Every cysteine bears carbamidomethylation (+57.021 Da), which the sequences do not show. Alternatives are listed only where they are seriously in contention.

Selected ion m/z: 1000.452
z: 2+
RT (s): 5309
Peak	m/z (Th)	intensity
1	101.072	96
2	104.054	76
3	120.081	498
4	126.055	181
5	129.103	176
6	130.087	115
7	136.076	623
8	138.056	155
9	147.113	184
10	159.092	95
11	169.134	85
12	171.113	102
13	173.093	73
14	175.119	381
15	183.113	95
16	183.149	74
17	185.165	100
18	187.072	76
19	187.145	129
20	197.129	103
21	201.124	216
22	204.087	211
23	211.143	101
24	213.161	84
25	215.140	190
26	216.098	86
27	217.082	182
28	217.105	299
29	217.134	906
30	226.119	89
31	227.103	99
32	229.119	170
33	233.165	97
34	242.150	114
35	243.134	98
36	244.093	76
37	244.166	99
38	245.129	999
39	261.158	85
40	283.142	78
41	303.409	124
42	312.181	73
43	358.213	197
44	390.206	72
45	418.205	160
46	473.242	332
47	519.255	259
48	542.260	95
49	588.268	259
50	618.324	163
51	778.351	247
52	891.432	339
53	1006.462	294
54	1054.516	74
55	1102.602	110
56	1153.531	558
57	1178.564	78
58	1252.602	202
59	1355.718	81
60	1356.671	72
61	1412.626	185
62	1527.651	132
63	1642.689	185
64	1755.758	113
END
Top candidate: PFLDDCVFDLCVTGGER
Posterior probability: 0.99
Molecular formula: C86H130N22O29S2 | Theoretical neutral mass: 1998.8815 Da | Intensity explained: 60% | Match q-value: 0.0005 | Taxon: Mus musculus
Fragment ions: {"175.12": "y1+", "418.21": "y4+", "519.26": "y5+", "618.32": "y6+", "778.35": "y7+", "891.43": "y8+", "1006.46": "y9+", "1153.53": "y10+", "1252.60": "y11+", "1412.63": "y12+", "1527.65": "y13+", "1642.69": "y14+", "1755.76": "y15+", "245.13": "b2+", "358.21": "b3+", "473.24": "b4+", "588.27": "b5+", "217.13": "a2+", "183.11": "int. VT-H2O", "187.07": "int. GE", "201.12": "int. VT", "216.10": "int. TGG", "229.12": "int. LD", "233.17": "int. FL-CO", "244.09": "int. GGE", "261.16": "int. FL", "120.08": "Imm-F"}

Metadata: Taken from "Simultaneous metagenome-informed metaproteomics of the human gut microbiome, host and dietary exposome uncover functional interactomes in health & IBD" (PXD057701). Organisms in this study: Homo sapiens and Mus musculus. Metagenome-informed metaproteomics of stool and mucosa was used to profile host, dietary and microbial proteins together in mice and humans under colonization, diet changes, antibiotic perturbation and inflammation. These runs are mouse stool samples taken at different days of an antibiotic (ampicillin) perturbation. Proteolytic enzyme: trypsin. Spectra were acquired by HCD fragmentation.